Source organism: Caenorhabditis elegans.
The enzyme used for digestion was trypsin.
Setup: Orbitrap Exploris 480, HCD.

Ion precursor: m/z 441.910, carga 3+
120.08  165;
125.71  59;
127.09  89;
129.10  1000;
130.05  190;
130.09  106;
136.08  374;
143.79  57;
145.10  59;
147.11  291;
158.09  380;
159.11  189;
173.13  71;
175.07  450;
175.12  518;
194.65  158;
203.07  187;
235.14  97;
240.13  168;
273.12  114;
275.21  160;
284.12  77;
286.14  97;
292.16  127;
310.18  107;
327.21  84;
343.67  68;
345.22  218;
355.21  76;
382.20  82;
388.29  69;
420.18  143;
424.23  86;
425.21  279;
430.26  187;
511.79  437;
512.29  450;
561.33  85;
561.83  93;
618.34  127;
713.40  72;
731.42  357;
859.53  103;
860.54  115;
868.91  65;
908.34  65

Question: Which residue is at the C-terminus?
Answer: K, that is, lysine.

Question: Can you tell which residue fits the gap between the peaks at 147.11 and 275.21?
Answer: The step is 128.10; lysine (K) has residue mass 128.09 and matches it.

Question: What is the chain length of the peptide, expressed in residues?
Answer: Length: 11 residues.

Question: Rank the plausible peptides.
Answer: {"DSVYKIDDIKK": "99%"}

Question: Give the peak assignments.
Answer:
| m/z | ion |
|---|---|
| 129.10 | y1-H2O+ |
| 130.09 | y1-NH3+ |
| 136.08 | Y immonium |
| 147.11 | y1+ |
| 175.07 | a2+ |
| 194.65 | y3++ |
| 203.07 | b2+ |
| 275.21 | y2+ |
| 284.12 | b3-H2O+ |
| 388.29 | y3+ |
| 430.26 | y7++ |
| 511.79 | y8++ |
| 512.29 | y8++ isotope |
| 561.33 | y9++ |
| 561.83 | y9++ isotope |
| 618.34 | y5+ |
| 731.42 | y6+ |

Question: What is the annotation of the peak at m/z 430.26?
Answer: The ion observed at m/z 430.26 is y7++. It represents the last 7 residues (KIDDIKK), charge 2+.

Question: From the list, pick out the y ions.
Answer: y1, y2, y3, y5, y6, y7, y8 and y9.

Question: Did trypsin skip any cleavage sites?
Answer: Missed cleavage count: 2; located after K5 and K10.

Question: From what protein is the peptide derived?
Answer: DNA replication licensing factor mcm-6 (mcm-6, P34647), residues 567 to 577.